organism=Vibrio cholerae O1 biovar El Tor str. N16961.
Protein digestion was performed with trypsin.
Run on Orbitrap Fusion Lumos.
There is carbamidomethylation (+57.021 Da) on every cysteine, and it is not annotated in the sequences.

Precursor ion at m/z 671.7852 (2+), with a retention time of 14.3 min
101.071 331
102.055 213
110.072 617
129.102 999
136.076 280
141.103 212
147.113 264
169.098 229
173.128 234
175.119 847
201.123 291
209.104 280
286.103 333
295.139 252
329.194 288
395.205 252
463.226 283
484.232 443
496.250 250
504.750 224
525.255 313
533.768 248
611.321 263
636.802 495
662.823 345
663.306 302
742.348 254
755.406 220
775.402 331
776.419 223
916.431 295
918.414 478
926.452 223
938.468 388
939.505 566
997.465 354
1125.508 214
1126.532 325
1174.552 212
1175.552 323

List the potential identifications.
  GCQNCNLTGYR, high, 99%

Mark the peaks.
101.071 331 Q immonium
102.055 213 none
110.072 617 none
129.102 999 none
136.076 280 Y immonium
141.103 212 none
147.113 264 none
169.098 229 none
173.128 234 none
175.119 847 y1
201.123 291 none
209.104 280 none
286.103 333 none
295.139 252 none
329.194 288 none
395.205 252 y3
463.226 283 none
484.232 443 none
496.250 250 y4
504.750 224 none
525.255 313 none
533.768 248 none
611.321 263 none
636.802 495 none
662.823 345 none
663.306 302 none
742.348 254 none
755.406 220 none
775.402 331 none
776.419 223 none
916.431 295 none
918.414 478 none
926.452 223 none
938.468 388 none
939.505 566 none
997.465 354 y8
1125.508 214 y9
1126.532 325 none
1174.552 212 none
1175.552 323 none